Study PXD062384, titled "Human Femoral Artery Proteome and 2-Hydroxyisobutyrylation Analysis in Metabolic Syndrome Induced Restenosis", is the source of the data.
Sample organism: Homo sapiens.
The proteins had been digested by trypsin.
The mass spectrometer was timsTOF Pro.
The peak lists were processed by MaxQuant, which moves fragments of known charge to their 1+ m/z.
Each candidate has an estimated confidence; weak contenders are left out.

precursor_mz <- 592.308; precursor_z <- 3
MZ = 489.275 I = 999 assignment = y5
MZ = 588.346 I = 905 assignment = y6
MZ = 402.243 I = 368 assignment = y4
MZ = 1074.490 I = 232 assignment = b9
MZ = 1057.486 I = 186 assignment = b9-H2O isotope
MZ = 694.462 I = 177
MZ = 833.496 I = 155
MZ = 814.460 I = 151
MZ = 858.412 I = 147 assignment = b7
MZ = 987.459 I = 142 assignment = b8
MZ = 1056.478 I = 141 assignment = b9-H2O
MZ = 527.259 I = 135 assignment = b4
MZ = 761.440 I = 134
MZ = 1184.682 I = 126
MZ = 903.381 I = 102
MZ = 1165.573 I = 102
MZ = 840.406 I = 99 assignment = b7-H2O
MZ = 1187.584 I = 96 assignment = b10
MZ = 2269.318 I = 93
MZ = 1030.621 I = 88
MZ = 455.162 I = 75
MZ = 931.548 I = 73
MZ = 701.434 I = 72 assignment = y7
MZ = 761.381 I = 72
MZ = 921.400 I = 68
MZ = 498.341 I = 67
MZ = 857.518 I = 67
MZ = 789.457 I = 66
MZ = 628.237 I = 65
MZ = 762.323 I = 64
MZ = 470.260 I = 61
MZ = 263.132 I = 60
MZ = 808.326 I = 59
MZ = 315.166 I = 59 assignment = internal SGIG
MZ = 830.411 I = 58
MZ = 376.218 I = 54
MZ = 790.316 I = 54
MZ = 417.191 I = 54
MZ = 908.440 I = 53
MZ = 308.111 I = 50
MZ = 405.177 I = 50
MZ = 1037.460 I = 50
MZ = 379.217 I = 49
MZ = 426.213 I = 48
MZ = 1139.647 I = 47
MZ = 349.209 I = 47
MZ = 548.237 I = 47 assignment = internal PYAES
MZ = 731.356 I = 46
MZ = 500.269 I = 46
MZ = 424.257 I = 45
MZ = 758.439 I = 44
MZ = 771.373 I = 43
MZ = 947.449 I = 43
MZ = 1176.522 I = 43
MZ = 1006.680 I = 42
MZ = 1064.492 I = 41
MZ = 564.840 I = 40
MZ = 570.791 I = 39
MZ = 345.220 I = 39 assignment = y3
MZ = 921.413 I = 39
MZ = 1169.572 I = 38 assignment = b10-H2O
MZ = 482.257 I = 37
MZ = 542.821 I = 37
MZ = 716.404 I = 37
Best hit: ELFHPYAESLVSGIGR (99%)
Calculated mass: 1773.9050 Da
Matched intensity: 54%
Bonds covered: 8 of 15
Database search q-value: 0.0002
Protein match: Apolipoprotein A-V (APOA5, Q6Q788)
Taxon: Homo sapiens
Precursor neutral mass: 1773.902 Da